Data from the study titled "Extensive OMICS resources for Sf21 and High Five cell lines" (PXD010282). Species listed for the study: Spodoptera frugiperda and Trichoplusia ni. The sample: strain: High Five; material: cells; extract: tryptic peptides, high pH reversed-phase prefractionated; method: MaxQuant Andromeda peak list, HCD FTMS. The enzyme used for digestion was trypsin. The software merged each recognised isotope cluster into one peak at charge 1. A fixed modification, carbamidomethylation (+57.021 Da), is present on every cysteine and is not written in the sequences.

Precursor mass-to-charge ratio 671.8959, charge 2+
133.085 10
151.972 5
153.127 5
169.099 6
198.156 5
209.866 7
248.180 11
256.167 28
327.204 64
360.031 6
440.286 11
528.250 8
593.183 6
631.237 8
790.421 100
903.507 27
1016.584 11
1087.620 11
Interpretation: (carb)-VLALLPEFNKR
Conf.: 0.40
Precursor neutral mass: 1341.777 Da
Assignments:
256.167  b2
327.204  b3
440.286  b4
790.421  y6
903.507  y7
1016.584  y8
1087.620  y9